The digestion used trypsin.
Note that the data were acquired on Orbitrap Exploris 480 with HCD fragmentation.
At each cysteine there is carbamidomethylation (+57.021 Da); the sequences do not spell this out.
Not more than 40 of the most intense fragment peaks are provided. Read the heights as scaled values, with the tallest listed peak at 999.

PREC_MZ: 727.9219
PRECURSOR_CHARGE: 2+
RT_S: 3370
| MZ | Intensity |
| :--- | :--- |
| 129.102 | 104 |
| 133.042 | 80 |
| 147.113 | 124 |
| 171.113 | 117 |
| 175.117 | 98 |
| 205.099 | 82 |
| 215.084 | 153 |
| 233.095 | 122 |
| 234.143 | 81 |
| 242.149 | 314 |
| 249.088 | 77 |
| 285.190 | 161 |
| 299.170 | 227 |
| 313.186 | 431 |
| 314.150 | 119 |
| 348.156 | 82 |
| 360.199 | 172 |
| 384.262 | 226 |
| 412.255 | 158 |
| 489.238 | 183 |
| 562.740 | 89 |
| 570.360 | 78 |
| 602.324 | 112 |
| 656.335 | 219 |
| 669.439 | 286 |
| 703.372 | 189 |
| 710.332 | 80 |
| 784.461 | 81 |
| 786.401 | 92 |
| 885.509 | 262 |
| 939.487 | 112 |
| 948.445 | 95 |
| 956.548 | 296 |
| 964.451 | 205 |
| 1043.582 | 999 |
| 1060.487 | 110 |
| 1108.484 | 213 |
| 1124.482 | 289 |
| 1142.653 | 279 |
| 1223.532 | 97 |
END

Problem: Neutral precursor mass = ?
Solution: 1453.829 Da, where the mass equals 2 times (m/z − 1.00728).

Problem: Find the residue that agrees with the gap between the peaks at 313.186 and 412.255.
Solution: Between the peaks lies a gap of 99.069, matching valine (V), for which the residue mass is 99.068.

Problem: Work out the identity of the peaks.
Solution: 147.113 (y(1) +K) | 669.439 (y(6)) | 784.461 (y(7) +D) | 885.509 (y(8) +T) | 956.548 (y(9) +A) | 1043.582 (y(10) +S) | 1142.653 (y(11) +V) | 171.113 (b(2) +LG) | 242.149 (b(3) +A) | 313.186 (b(4) +A) | 412.255 (b(5) +V) | 786.401 (b(9)) | 129.102 (y(1)-H2O) | 285.190 (a(4)) | 384.262 (a(5)) | 299.170 (GAAV internal)

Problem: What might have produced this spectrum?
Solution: LGAAVSATDVRPAVK (secure, 99%)
Probable co-eluting peptide: MTVCNM(ox)TIEGGAR/2 at m/z 728.32, with 175.117 (y(1)) | 233.095 (b(2)) | 360.199 (y(4)) | 489.238 (y(5)) | 602.324 (y(6)) | 703.372 (y(7)) | 964.451 (y(9)) | 1124.482 (y(10))